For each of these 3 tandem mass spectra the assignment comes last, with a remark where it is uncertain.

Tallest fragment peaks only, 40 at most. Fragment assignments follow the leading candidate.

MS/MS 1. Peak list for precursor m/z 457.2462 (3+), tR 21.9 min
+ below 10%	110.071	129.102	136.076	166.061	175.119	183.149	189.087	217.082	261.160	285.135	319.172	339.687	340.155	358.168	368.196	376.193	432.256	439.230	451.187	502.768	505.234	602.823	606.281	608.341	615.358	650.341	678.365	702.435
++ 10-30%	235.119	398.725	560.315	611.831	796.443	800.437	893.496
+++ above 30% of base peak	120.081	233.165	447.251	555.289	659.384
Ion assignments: 175.12 [y1]; 319.17 [y3]; 432.26 [y4]; 560.32 [y5]; 659.38 [y6]; 796.44 [y7]; 398.73 [y7++]; 893.50 [y8]; 447.25 [y8++]; 555.29 [y10++]; 611.83 [y11++]; 261.16 [b2]; 502.77 [y9-H2O++]; 602.82 [y11-H2O++]; 233.17 [a2]; 189.09 [int. SE-CO]; 217.08 [int. SE]; 235.12 [int. PH]; 110.07 [imm H]; 120.08 [imm F]
First choice: FLSEPHVQISGR (prob. 0.50); else FLSEPHVQLSGR (prob. 0.50)
The sequence fits with Ile and with Leu.
Observed mass: 1368.717 Da

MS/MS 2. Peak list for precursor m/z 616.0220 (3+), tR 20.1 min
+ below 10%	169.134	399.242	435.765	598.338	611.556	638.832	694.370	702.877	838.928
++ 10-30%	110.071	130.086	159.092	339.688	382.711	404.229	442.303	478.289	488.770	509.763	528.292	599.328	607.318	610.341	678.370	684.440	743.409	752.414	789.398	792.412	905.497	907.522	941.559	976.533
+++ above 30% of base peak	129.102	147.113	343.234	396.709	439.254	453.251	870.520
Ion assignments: 147.11 [y1]; 343.23 [y3]; 442.30 [y4]; 684.44 [y6]; 870.52 [y7]; 435.77 [y7++]; 941.56 [y8]; 478.29 [b4]; 678.37 [b6]; 339.69 [b6++]; 792.41 [b7]; 396.71 [b7++]; 905.50 [b8]; 453.25 [b8++]; 976.53 [b9]; 488.77 [b9++]; 638.83 [b11++]; 702.88 [b12++]; 752.41 [b13++]; 129.10 [y1-H2O]; 130.09 [y1-NH3]; 694.37 [b12-NH3++]; 743.41 [b13-H2O++]; 610.34 [precursor-NH3+++]; 528.29 [int. WNKV]; 110.07 [imm H]; 159.09 [imm W]
First choice: ARIHAENLAWNKVPVK (prob. 0.99)
Calculated monoisotopic mass: 1845.0373 Da
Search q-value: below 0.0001
Observed mass: 1845.044 Da
Order not shown by the fragments: A1-H4, A5-E6, P14-V15

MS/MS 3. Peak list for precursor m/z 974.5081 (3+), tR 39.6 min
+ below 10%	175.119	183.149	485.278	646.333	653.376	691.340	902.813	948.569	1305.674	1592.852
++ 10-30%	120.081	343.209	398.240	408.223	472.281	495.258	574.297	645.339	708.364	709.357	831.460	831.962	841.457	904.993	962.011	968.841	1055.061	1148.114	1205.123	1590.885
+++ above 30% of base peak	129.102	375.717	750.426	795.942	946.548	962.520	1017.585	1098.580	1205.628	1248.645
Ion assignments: 175.12 [y1]; 343.21 [y3]; 485.28 [y5]; 653.38 [y7]; 750.43 [y8]; 375.72 [y8++]; 946.55 [y10]; 1017.59 [y11]; 1590.89 [y17]; 795.94 [y17++]; 831.46 [y18++]; 904.99 [y19++]; 962.01 [y20++]; 1055.06 [y21++]; 1098.58 [y22++]; 1148.11 [y23++]; 1205.12 [y24++]; 1248.65 [y25++]; 902.81 [y27+++]; 408.22 [b5-H2O]; 495.26 [b6-H2O]; 708.36 [b8-H2O]; 709.36 [b8-NH3]; 968.84 [precursor-NH3+++]; 574.30 [int. PFSGGK]; 120.08 [imm F]; 831.96 [y18++ isotope]; 962.52 [y20++ isotope]; 1205.63 [y24++ isotope]
First choice: GTGPLSNVSWNFAPFSGGKAPVPPAAAPAR (prob. 0.99)
Calculated monoisotopic mass: 2920.4984 Da
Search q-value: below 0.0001
Observed mass: 2920.502 Da
Order not shown by the fragments: G1-G3, P4-L5, P14-K19, P21-V22, P24-A25, P28-A29

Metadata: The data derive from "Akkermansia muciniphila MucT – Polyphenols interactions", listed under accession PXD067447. The biological source of the sample is Akkermansia muciniphila ATCC BAA-835. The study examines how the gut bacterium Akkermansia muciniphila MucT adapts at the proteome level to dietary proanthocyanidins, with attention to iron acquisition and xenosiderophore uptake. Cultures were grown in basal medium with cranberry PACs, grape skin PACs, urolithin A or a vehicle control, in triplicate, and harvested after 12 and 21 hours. Experimental condition: strain: MucT (ATCC BAA-835); material: cells; medium: basal medium; treatment: vehicle control; time: 12 h. Protease for the digest: trypsin. Which instrument and fragmentation? Orbitrap Exploris 480 and HCD.